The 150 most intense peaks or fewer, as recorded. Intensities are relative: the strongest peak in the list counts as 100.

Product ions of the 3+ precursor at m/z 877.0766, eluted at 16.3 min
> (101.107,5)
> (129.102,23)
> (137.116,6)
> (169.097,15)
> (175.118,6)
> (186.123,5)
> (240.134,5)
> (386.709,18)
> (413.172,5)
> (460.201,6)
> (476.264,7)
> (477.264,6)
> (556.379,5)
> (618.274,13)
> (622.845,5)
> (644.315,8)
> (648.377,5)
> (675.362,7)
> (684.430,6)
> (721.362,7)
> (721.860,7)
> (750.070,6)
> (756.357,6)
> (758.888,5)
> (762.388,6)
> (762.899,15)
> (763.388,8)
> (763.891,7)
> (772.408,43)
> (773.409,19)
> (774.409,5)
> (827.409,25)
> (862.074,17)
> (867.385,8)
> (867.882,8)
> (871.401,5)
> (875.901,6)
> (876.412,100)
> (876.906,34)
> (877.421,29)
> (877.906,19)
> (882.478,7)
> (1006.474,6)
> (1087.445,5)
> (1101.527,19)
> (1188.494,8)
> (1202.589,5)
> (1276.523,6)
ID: KSEDGTPAEDGTPAATGGSQPPSMGRK (confidence 90%)
Modified residues: none
Formula: C106H173N33O43S
Monoisotopic mass: 2628.2086 Da
Precursor error: -0.2 ppm
Neutral mass: 2628.208 Da
Residues the ladder does not order: K1-D4, G5-T6, P7-G11, P13-A15, T16-Q20, P22-K27
Matched peaks:
772.41  y7
129.10  y1-H2O
773.41  y7 13C
386.71  y7^2+
169.10  internal-PA
618.27  b6
1188.49  b12
721.86  y15^2+ 13C
675.36  y6
721.36  y15^2+
1006.47  y21^2+
460.20  b4
871.40  parent-NH3^3+
1202.59  y12
1087.45  b11
774.41  y7 13C2
240.13  internal-PAA
101.11  a1

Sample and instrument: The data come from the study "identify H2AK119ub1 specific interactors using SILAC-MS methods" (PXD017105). The sample analysed here came from Homo sapiens. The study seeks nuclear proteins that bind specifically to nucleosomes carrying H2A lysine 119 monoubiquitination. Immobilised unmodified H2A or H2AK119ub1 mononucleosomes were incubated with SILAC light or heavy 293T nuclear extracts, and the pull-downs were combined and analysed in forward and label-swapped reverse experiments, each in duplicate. Sample conditions: strain: HEK293T; material: nuclear extract pull-down; extract: mononucleosome pull-down, in-gel digest; bait: H2AK119ub1 mononucleosome and unmodified H2A mononucleosome mixed. Enzymatic digestion was performed using trypsin. The mass spectrometer used was Q Exactive, with HCD as the fragmentation method.